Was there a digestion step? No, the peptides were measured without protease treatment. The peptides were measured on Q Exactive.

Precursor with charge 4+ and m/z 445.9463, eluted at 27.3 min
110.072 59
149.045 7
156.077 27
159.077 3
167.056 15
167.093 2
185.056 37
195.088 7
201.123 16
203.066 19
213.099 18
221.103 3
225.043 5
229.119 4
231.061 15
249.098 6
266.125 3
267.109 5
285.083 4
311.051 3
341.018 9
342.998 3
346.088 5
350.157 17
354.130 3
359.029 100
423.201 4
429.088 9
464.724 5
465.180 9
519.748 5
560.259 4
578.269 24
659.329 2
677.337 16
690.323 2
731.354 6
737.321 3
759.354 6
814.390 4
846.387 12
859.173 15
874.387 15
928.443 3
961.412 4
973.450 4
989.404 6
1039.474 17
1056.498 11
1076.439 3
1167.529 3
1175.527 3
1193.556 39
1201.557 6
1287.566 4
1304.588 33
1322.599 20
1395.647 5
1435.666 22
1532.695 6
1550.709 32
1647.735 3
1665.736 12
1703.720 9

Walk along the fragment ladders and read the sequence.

The precursor m/z of 445.9463 at charge 4+ translates to a neutral mass of 1779.756 Da.

Starting from water plus a proton (19.018), the y series reads from the C-terminus:
y1 156.077: +137.059 = H
y2 213.099: +57.022 = G
y3 350.157: +137.058 = H
y4 465.180: +115.023 = D
y5 578.269: +113.089 = L/I
y6 677.337: +99.068 = V
y7 814.390: +137.053 = H
y ion 928.443: +114.053 = a gap consistent with N, or G + G
y ion 1056.498: +128.055 = Q
y ion 1193.556: +137.058 = H
y ion 1322.599: +129.043 = E
y ion 1550.709: +228.110 = possibly D + L/I, or E + V, or M + P
y ion 1665.736: +115.027 = D
Gap between the last y ion and the whole peptide (MH+): 115.03 = D

For the b series, read from the N-terminus and start from a proton (1.007):
b2 231.061: +230.054 = a gap consistent with D + D
b3 346.088: +115.027 = D

From b 346.088, y 1322.599 and the neutral mass: 113.08 = L/I

Reading, N- to C-terminus: DDDLEHQ[gap 114.053]HVLDHGH (unresolved stretches are given as masses). L stands for leucine or isoleucine, which have the same mass.

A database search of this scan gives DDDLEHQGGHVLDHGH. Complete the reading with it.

GG accounts for the 114.053 gap (calc. 114.043).
The peptide's calculated mass is 1779.756 Da.

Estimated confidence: 0.99
Identified fragments:
110.07: imm. H
1193.56: y11
1304.59: y12-H2O
1550.71: y14
156.08: y1
578.27: y5
1322.60: y12
203.07: a2
213.10: y2
350.16: y3
1039.47: y10-NH3
201.12: internal DL-CO
677.34: y6
231.06: b2
1665.74: y15
1056.50: y10
465.18: y4
195.09: y2-H2O
249.10: internal EH-H2O
1532.70: y14-H2O
464.72: y9++
267.11: internal EH
346.09: b3
519.75: y10-H2O++
814.39: y7
423.20: internal LDHG
560.26: y5-H2O
229.12: internal DL
266.13: internal HQ
928.44: y9
1647.74: y15-H2O
659.33: y6-H2O